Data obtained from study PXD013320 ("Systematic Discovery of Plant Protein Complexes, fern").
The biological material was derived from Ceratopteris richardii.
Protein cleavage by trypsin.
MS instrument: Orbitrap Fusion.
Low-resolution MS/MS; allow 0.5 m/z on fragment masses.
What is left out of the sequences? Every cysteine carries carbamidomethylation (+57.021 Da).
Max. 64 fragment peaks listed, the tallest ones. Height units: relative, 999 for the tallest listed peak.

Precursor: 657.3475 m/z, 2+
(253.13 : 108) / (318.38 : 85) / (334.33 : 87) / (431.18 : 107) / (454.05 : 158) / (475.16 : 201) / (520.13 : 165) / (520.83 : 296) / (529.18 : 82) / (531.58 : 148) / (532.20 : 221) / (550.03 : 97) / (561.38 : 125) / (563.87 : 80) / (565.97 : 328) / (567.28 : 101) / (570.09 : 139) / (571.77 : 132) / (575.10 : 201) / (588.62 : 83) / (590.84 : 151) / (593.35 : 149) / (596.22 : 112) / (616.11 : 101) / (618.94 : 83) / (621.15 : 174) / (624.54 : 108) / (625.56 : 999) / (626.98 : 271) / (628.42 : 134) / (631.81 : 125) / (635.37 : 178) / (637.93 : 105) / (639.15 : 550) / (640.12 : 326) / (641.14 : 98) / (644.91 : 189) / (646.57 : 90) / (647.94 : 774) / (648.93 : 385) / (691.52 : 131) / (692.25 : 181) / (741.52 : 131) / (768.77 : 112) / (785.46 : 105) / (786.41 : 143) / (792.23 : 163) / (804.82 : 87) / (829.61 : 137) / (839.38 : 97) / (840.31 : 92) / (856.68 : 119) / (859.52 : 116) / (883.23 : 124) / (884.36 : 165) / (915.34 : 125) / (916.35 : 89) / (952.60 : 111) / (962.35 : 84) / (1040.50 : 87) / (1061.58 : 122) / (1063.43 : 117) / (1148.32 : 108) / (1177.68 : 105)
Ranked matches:
* HDVQM(ox)VILGTGK: high
Formula: C56H96N16O18S; Calculated monoisotopic mass: 1312.6809 Da; Mass error: -0.4 ppm; Intensity explained: 15%; Cleavages seen: 4 of 11; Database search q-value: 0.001; Species: Ceratopteris richardii; Neutral mass: 1312.680 Da
Annotated peaks: b2 (253.13), y5 (475.16), y10^2 (531.58), precursor-18^2 (647.94), b7 (839.38), b8 (952.60), y9 (962.35), y10 (1061.58)